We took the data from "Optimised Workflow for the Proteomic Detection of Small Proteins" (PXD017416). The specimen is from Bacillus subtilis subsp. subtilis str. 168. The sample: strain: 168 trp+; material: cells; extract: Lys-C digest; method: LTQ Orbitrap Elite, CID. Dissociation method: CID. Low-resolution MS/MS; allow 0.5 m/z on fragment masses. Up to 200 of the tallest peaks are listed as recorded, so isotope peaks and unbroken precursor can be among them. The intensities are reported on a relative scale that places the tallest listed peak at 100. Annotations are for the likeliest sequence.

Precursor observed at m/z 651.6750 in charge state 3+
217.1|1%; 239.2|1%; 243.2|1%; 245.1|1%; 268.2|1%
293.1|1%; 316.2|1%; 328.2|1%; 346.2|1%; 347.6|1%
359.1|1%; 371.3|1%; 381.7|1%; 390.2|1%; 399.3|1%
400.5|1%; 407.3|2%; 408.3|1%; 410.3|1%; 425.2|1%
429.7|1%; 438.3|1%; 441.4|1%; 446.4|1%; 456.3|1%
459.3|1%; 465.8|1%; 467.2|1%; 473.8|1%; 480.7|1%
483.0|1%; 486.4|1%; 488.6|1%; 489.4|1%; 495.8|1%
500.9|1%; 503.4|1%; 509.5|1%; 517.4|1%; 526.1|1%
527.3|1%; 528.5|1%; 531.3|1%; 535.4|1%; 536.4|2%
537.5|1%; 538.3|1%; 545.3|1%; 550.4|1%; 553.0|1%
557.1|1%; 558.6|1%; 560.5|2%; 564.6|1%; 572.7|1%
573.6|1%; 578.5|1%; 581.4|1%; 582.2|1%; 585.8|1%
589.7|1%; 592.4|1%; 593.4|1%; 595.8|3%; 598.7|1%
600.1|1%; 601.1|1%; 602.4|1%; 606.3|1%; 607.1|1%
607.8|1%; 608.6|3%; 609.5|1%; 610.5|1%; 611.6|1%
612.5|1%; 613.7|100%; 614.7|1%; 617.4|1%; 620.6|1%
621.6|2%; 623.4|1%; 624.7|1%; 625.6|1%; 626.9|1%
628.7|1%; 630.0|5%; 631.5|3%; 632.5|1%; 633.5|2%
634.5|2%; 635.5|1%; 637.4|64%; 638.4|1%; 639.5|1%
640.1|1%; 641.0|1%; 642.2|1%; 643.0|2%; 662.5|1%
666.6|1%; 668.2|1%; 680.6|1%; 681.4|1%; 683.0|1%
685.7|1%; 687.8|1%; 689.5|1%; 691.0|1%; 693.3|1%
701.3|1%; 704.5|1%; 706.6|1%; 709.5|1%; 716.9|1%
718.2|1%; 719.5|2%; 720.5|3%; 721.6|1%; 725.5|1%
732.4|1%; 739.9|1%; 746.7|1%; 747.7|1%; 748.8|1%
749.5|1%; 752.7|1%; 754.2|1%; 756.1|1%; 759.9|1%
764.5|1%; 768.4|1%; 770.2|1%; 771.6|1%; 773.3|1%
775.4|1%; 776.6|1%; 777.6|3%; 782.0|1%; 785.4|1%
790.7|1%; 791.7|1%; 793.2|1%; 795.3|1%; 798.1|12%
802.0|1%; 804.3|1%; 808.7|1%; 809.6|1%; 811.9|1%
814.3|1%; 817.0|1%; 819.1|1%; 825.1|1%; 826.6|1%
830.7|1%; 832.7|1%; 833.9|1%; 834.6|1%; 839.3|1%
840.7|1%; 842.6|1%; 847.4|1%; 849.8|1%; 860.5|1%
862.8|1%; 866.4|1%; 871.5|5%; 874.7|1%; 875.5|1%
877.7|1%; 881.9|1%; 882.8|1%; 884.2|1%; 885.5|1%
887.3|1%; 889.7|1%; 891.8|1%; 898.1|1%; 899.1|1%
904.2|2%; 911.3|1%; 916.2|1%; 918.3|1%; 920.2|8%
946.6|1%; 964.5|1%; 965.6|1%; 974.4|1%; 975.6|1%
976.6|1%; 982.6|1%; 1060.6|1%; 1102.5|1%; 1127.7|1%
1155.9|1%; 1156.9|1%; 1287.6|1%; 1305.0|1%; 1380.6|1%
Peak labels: 613.7 (y15+++) | 798.1 (y13++) | 920.2 (y15++) | 871.5 (y14++) | 631.5 (y5-H2O) | 720.5 (y6) | 608.6 (b10-H2O++) | 721.6 (y6 isotope) | 632.5 (y5-H2O isotope)
Match: (+43.01)-APFPRITYDEAIEFLK
Probability: 40%